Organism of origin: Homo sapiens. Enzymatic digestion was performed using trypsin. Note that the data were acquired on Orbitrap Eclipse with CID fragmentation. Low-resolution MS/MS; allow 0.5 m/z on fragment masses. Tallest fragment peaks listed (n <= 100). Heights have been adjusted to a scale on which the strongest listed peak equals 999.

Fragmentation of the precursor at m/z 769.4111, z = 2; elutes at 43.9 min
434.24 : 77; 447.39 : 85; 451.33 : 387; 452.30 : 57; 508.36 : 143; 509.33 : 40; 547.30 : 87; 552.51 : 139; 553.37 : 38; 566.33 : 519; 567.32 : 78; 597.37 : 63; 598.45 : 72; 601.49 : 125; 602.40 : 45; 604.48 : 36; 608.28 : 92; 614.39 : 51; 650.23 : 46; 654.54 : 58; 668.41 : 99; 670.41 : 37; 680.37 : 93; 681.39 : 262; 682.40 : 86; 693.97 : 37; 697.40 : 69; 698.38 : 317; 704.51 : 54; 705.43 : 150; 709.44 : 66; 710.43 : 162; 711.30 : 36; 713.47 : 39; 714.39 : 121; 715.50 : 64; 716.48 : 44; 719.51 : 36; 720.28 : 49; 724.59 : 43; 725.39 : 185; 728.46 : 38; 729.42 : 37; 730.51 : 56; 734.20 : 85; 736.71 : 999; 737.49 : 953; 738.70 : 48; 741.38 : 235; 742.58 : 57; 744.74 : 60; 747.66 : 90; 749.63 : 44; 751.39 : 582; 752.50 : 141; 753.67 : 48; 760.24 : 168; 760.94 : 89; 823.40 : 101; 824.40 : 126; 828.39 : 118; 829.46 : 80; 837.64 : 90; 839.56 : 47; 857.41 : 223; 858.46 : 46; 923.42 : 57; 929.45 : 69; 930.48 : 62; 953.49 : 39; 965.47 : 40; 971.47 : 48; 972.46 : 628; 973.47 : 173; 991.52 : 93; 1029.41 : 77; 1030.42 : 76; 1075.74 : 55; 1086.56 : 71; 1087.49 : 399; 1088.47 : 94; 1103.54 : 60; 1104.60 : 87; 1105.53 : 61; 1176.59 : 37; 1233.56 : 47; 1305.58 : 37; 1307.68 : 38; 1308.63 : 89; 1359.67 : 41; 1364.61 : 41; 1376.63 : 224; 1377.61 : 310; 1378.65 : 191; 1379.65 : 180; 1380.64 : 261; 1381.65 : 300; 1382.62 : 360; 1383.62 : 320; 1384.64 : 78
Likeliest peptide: [TMTpro]-GGQYFN[Deamidated]DK[TMTpro] (prob. 99%)
Modifications: a TMTpro tag on the N-terminus, deamidation on N6 and a TMTpro tag on K8; Molecular formula: C57[13C]14H106N12[15N]4O21; Calculated mass: 1536.8070 Da; Precursor error: +0.5 ppm; Explained intensity: 27%; Species: Homo sapiens; Measured neutral mass: 1536.808 Da; Residues the ladder does not order: G2-Q3
Ion assignments:
ion	m/z
y1-NH3	434.24
y1	451.33
y1+i	452.30
b3	547.30
y2	566.33
y2+i	567.32
y3	681.39
y3+i	682.40
b4	710.43
b4+i	711.30
precursor-H2O²⁺	760.24
y4	828.39
y4+i	829.46
b5	857.41
b5+i	858.46
b6	972.46
y5	991.52
b7	1087.49
b7+i	1088.47
y7	1176.59